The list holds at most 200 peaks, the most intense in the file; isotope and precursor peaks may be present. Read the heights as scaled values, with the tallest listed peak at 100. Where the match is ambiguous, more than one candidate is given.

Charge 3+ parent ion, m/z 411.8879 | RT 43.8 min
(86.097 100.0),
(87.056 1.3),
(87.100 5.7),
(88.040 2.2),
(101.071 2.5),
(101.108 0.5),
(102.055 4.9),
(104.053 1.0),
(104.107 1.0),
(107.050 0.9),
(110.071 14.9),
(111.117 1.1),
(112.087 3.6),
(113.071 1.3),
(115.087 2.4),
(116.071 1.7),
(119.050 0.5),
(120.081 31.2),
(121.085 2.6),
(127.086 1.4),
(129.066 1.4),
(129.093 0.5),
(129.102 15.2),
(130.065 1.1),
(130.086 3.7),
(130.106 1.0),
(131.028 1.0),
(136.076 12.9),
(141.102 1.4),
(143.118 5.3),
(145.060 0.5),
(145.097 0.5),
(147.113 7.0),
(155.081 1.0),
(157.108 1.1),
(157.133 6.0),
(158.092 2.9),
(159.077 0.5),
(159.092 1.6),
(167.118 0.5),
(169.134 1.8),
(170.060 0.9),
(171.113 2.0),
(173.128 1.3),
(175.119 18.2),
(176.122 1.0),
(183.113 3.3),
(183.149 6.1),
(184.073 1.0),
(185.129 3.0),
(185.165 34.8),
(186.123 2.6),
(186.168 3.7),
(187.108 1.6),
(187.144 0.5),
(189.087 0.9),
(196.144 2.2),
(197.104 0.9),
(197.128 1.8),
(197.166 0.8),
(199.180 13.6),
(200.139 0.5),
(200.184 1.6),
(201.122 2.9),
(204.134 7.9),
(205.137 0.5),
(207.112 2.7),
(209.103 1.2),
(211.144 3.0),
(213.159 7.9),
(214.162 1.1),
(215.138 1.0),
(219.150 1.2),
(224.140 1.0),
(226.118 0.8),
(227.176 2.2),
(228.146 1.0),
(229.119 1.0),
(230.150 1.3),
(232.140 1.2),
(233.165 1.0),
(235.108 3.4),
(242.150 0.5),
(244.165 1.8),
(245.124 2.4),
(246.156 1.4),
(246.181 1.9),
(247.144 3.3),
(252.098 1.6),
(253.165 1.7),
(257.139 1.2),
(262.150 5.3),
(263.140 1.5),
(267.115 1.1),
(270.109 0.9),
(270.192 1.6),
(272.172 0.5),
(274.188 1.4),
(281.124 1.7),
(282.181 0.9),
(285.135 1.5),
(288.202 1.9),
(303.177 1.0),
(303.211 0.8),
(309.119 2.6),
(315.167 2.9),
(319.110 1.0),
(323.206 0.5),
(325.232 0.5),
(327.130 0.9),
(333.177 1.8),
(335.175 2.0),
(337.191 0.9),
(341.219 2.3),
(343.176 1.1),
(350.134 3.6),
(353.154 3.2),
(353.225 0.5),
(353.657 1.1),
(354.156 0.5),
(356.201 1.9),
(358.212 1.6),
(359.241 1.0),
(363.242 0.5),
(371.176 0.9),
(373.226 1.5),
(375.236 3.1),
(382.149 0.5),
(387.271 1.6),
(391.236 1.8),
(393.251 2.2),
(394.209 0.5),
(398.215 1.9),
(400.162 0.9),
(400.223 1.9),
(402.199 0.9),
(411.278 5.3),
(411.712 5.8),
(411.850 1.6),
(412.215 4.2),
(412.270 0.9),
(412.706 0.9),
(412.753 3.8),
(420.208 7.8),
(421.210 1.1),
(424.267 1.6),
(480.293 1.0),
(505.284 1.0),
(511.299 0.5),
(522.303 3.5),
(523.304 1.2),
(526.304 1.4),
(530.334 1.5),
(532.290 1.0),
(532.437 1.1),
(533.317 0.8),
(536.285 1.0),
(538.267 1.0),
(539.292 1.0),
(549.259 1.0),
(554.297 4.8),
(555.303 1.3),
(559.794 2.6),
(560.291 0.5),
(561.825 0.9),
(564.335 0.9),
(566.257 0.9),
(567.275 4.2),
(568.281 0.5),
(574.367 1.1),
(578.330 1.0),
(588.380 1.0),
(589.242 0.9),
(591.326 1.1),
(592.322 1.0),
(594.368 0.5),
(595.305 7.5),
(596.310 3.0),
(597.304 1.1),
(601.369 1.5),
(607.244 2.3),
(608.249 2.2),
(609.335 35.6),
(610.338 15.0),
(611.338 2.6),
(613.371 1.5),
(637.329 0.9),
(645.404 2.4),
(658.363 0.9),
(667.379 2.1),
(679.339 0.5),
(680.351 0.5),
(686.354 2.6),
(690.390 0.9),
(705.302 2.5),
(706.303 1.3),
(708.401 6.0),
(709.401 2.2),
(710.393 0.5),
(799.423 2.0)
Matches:
1. KYVYLFSEGK [almost certain, 99%]
Mods: none; Intensity explained: 36%; Backbone bonds with an ion: 7 of 9; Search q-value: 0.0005; Residues the ladder does not order: K1-V3
Labelled peaks: 86.097 L/I immonium, 87.100 L/I immonium 13C, 101.108 a1, 102.055 E immonium, 120.081 F immonium, 121.085 F immonium 13C, 129.102 y1-18, 130.086 y1-17, 130.106 y1-18 13C, 136.076 Y immonium, 147.113 y1, 186.123 y2-18, 187.108 y2-17, 204.134 y2, 205.137 y2 13C, 315.167 y3-18, 333.177 y3, 363.242 a3, 373.226 b3-18, 391.236 b3, 402.199 y4-18, 420.208 y4, 421.210 y4 13C, 526.304 a4, 536.285 b4-18, 554.297 b4, 555.303 b4 13C, 567.275 y5, 568.281 y5 13C, 667.379 b5
Probable second peptide in the scan: LVSFISR/2 at m/z 411.25, with 175.119 y1, 213.159 b2, 262.150 y2, 375.236 y3, 522.303 y4, 609.335 y5, 708.401 y6

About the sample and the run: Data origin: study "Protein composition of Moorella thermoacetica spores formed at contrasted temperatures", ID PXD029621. The sample was taken from Moorella thermoacetica ATCC 39073. Recorded for this sample: strain: ATCC 39073; material: spores; treatment: sporulation at 55 °C; medium: meat liver agar; extract: total spore protein extract. The proteins had been digested by trypsin. The spectra come from Exactive Plus, and fragmentation was by HCD.